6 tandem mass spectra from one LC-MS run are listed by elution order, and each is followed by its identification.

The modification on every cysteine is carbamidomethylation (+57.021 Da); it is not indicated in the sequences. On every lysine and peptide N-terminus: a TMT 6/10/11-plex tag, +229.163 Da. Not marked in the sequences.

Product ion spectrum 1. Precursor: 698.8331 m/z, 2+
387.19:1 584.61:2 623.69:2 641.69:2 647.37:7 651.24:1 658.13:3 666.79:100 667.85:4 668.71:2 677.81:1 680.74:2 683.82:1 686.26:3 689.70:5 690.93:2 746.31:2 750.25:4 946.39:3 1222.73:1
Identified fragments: b4 (647.37); y5 (651.24); prec-H2O++ (689.70); b5 (746.31); y6 (750.25); b7 (946.39)
Call: SQSDVAEM(ox)ER (90%)
Molecular formula: C52[13C]4H94N15[15N]O23S | Calculated mass: 1395.6503 Da | Mass error: +1.0 ppm | Matched intensity: 15% | Backbone bonds with an ion: 3 of 9 | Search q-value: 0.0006 | Protein: Flagellar-associated protein (PAPYR_5659, A0ABQ8ULV6) | Measured neutral mass: 1395.652 Da | Stretches of unproven order: S1-D4, A6-E7, M8-R10

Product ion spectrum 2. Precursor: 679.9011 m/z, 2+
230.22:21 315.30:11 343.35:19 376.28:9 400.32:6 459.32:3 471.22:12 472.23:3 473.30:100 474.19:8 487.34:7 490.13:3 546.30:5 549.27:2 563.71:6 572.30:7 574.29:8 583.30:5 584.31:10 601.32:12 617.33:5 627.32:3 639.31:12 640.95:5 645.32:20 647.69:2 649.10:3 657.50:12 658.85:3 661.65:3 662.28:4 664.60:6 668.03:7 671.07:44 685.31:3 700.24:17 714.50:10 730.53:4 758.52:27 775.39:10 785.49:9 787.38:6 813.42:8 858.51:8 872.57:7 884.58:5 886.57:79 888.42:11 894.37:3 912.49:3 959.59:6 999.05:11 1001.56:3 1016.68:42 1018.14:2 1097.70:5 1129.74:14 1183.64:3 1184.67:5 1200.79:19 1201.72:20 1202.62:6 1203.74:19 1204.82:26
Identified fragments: a1 (315.30); b1 (343.35); b2 (471.22); b2 M+1 (472.23); y5 (546.30); b3 (572.30); a4 or y6-NH3 (657.50); prec-H2O++ (671.07); a5 (785.49); y7 (787.38); b5 (813.42); b6 (884.58); y8 (888.42); y9 (1016.68); b8 (1097.70); b9 (1184.67)
Call: LQTLQANVSR (99%)
Molecular formula: C55[13C]4H104N17[15N]O18 | Calculated mass: 1357.7881 Da | Mass error: -0.3 ppm | Matched intensity: 26% | Backbone bonds with an ion: 7 of 9 | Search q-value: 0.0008 | Protein: Eukaryotic translation initiation factor 3 subunit L (PAPYR_6321, A0ABQ8UFM6) | Measured neutral mass: 1357.788 Da | Stretches of unproven order: L4-Q5, N7-V8

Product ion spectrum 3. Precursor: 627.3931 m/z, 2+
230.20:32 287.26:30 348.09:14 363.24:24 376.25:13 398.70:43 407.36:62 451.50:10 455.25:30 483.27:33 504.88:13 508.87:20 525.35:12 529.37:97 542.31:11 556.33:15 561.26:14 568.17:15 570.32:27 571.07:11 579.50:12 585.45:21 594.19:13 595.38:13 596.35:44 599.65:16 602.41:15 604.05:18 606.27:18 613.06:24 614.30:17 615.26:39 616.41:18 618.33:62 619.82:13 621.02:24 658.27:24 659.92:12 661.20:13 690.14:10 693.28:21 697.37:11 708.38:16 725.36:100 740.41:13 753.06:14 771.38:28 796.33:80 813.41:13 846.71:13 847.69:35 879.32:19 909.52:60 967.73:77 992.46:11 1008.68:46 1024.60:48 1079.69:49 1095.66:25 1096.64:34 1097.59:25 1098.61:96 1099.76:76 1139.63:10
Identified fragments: b1 (287.26); a3 (455.25); b3 (483.27); y5 (529.37); b4 (596.35); prec-H2O++ (618.33); y6 (658.27); b5 (725.36); y7 (771.38); b6 (796.33); b7 (909.52); y9 (967.73); b8 (1008.68); b9 (1079.69)
Call: GPVIEALVAR (99%)
Molecular formula: C54[13C]4H101N14[15N]O15 | Calculated mass: 1252.7706 Da | Mass error: +0.8 ppm | Matched intensity: 41% | Backbone bonds with an ion: 8 of 9 | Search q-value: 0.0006 | Protein: DExH-box ATP-dependent RNA helicase DExH14 (PAPYR_865, A0ABQ8UVX9) | Measured neutral mass: 1252.772 Da | Stretches of unproven order: P2-V3

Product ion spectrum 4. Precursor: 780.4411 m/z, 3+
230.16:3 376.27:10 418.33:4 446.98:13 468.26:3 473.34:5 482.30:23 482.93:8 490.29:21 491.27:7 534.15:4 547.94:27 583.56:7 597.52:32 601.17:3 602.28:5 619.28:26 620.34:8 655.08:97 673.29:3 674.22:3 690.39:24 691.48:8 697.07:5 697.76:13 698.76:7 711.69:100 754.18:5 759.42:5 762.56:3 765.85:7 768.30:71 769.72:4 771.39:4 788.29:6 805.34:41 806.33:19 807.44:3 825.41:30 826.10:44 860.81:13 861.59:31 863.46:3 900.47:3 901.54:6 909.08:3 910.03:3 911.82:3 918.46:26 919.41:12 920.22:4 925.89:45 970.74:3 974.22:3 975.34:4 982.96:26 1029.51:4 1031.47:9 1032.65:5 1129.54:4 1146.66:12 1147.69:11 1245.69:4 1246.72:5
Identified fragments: y1 (376.27); b5++ (418.33); b6++ (446.98); b7++ (482.30); y2 (490.29); y2 M+1 (491.27); b8++ (547.94); b9++ (597.52); y3-NH3 (602.28); y3 (619.28); y3 M+1 (620.34); b10++ (655.08); y4-NH3 (673.29); y4 (690.39); y4 M+1 (691.48); b11++ (711.69); b12++ (768.30); y5 (805.34); y5 M+1 (806.33); b13++ (825.41); b14++ (860.81); y6-H2O (900.47); y6-NH3 (901.54); y6 (918.46); y6 M+1 (919.41); b15++ (925.89); b16++ (982.96); y7 (1031.47); y7 M+1 (1032.65); y8-NH3 (1129.54); y8 (1146.66); y8 M+1 (1147.69); y9 (1245.69)
Call: LLLEHGAMVDILDAENK (99%)
Molecular formula: C98[13C]8H177N23[15N]2O31S | Calculated mass: 2338.2972 Da | Mass error: +1.8 ppm | Matched intensity: 78% | Backbone bonds with an ion: 12 of 16 | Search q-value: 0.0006 | Protein: Serine/threonine-protein phosphatase 6 regulatory ankyrin repeat subunit B (PAPYR_4756, A0ABQ8UNZ6) | Measured neutral mass: 2338.301 Da | Stretches of unproven order: L1-H5

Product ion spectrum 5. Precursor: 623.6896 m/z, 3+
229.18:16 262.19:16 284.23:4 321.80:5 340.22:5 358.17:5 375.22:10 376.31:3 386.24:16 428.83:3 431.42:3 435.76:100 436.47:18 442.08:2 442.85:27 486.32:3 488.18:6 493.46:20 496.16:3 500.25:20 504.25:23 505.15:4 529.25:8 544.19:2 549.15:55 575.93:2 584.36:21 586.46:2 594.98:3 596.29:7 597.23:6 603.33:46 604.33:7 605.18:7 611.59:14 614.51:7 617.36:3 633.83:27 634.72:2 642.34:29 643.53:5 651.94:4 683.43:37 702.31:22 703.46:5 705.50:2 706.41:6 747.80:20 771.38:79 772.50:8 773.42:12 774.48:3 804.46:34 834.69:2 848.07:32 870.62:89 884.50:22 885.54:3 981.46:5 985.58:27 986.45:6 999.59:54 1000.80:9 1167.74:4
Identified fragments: y2 (262.19); y3-NH3 (358.17); y3 (375.22); y3 M+1 (376.31); b5++ (386.24); y8++ (435.76); b6++ (442.85); y4-H2O (486.32); y9++ (493.46); b7++ (500.25); y4 (504.25); y4 M+1 (505.15); b3 (529.25); b8++ (549.15); b9++ (584.36); y5 (603.33); y5 M+1 (604.33); b10++ (633.83); b4 (642.34); b4 M+1 (643.53); b11++ (683.43); y6 (702.31); y6 M+1 (703.46); y13++ (706.41); b12++ (747.80); b5 (771.38); b5 M+1 (772.50); y7 (773.42); y7 M+1 (774.48); b13++ (804.46); b14++ (848.07); y8 (870.62); b6 (884.50); b6 M+1 (885.54); y9 (985.58); y9 M+1 (986.45); b7 (999.59); b9 (1167.74)
Call: IDALEIDPAVVELSR (99%)
Molecular formula: C80[13C]4H142N19[15N]O27 | Calculated mass: 1868.0458 Da | Mass error: +0.6 ppm | Matched intensity: 86% | Backbone bonds with an ion: 13 of 14 | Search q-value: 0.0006 | Protein: Methyltransferase domain-containing protein (PAPYR_4292, A0ABQ8UNI1) | Measured neutral mass: 1868.047 Da | Stretches of unproven order: I1-D2

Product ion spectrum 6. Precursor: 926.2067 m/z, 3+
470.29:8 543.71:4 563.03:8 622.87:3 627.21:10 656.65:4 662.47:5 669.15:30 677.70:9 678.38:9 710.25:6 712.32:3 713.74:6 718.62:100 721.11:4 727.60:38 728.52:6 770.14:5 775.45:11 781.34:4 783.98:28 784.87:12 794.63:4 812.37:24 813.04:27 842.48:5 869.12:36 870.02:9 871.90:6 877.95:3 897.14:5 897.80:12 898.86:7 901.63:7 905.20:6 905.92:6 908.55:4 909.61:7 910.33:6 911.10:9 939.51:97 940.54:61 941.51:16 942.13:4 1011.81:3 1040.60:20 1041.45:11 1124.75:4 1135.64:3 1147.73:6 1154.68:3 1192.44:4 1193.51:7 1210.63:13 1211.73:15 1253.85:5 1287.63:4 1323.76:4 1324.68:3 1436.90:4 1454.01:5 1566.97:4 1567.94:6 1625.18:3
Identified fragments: y8++ (470.29); y12++ (662.47); b11-H2O++ (718.62); b11++ (727.60); b12-H2O++ or b12-NH3++ (775.45); b12++ (783.98); b13++ (812.37); y7 (842.48); b14++ (869.12); y8 (939.51); y8 M+1 (940.54); y9 (1040.60); y9 M+1 (1041.45); b8 (1124.75); y10-H2O (1135.64); y11 (1210.63); b9 (1253.85); y12 (1323.76); y12 M+1 (1324.68); b11 (1454.01); b12 (1566.97)
Call: EALLLNQLETVIGLTPPEVLQTR (99%)
Molecular formula: C122[13C]4H215N30[15N]O38 | Calculated mass: 2775.5949 Da | Mass error: +1.2 ppm | Matched intensity: 61% | Backbone bonds with an ion: 8 of 22 | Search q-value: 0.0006 | Protein: AGC protein kinase (PAPYR_9440, A0ABQ8U8F0) | Measured neutral mass: 2775.598 Da | Stretches of unproven order: E1-L8, T10-V11, P17-R23

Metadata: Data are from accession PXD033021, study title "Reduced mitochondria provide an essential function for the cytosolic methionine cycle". Sample from Paratrimastix pyriformis. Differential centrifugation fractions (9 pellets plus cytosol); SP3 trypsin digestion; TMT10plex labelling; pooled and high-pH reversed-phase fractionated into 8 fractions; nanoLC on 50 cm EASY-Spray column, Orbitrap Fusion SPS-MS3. Recorded for this sample: material: cells; tmt channels: differential centrifugation subcellular fractions (LOPIT). Digestion of the proteins employed trypsin. Instrument: Orbitrap Fusion, CID. Fragment tolerance: 0.5 m/z.